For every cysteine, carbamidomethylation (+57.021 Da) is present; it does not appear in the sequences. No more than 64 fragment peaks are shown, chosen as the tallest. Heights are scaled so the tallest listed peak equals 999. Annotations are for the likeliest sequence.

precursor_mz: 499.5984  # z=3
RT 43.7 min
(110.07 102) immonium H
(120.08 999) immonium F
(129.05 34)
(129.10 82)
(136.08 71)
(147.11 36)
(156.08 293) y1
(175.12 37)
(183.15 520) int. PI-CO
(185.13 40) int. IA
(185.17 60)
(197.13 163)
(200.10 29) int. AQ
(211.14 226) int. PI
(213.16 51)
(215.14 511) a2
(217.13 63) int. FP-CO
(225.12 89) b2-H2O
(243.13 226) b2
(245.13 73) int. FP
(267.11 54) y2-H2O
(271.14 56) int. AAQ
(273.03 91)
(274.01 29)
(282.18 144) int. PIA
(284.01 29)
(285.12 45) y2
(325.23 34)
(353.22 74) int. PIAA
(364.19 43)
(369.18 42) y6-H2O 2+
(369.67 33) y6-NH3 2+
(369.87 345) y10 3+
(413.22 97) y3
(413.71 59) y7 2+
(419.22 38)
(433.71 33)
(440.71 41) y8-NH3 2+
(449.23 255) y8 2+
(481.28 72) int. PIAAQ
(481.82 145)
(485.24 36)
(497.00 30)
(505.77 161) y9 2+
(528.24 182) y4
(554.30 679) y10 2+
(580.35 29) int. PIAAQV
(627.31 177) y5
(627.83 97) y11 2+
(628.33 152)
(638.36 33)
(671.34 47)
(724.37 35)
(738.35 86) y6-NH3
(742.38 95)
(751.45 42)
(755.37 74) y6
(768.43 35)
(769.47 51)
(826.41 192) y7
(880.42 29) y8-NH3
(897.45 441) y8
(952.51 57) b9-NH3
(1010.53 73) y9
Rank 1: ELFPIAAQVDKEH
ID confidence: 0.99
Competing matches: none close
PTMs: none | Theoretical neutral mass: 1495.7671 Da | Cleavages seen: 11 of 12 | Protein match: Short-chain specific acyl-CoA dehydrogenase, mitochondrial (ACADS, P16219) | Residues: 52-64 | Taxon: Homo sapiens

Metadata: Origin (species): Homo sapiens. Fragmentation was done with HCD.